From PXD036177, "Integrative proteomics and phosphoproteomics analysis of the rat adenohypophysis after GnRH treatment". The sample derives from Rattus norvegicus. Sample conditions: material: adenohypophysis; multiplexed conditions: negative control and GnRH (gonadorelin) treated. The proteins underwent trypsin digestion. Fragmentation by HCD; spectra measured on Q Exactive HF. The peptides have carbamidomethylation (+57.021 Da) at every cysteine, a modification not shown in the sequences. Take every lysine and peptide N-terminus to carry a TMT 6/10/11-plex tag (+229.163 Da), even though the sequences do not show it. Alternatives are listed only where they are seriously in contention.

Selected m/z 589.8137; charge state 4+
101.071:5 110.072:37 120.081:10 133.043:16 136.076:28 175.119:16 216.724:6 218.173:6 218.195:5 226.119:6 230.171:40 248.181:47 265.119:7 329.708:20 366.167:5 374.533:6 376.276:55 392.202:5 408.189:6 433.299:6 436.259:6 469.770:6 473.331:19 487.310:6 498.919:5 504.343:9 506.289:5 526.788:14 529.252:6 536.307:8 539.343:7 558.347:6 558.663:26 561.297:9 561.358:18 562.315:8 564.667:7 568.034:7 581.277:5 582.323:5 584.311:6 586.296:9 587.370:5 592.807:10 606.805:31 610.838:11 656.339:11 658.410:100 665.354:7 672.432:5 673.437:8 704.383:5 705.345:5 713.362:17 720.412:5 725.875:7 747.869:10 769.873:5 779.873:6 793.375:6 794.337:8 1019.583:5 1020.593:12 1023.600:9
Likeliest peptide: AVSHSLNNCVNCLPGQK
Confidence in the match: near certain
Runners-up: nothing close
Mods: only the fixed ones | Molecular formula: C93[13C]8H168N28[15N]2O30S2 | Theoretical neutral mass: 2355.2193 Da | Error: +2.7 ppm | Matched intensity: 48% | Bond coverage: 11 of 16 | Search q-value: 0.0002 | Neutral mass: 2355.226 Da | Residues whose order the peaks leave open: A1-S3, H4-N7
Fragment annotation: 376.28: y1, 504.34: y2, 561.36: y3, 658.41: y4, 329.71: y4++, 487.31: b3, 469.77: b7++, 526.79: b8++, 606.81: b9++, 656.34: b10++, 713.36: b11++, 793.38: b12++, 101.07: Imm-Q, 110.07: Imm-H, 133.04: Imm-C(cam), 230.17: cleaved tag